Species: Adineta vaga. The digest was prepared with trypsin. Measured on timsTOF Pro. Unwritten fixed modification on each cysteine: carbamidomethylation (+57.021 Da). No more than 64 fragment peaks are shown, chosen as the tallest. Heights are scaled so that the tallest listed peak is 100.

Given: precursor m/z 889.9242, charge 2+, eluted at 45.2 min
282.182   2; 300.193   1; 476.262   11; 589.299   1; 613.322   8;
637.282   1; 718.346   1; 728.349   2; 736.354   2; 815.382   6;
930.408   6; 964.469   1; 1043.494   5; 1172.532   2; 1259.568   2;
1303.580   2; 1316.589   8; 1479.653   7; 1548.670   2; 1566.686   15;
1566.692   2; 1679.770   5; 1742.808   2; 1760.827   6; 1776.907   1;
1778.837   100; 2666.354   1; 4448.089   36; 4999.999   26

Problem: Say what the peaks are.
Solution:
476.26	y4
613.32	y5
728.35	y6
815.38	y7
930.41	y8
1043.49	y9
1172.53	y10
1259.57	y11
1316.59	y12
1479.65	y13
1566.69	y14
1679.77	y15
300.19	b3
736.35	b7
964.47	b9
1303.58	b12
1548.67	y14-H2O
282.18	b3-H2O
589.30	b6-H2O
718.35	b7-H2O
1778.84	prec

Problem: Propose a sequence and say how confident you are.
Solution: VLSYGSELDSDHPGFR (prob. 99%)

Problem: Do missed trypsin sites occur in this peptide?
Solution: Missed sites: 0.

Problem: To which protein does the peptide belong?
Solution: phenylalanine 4-monooxygenase (XAT740_LOCUS45665, A0A815ZGK5, Adineta ricciae), residues 137 to 152; number of other genes with the same peptide: 4.

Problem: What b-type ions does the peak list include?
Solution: b3, b7, b9 and b12.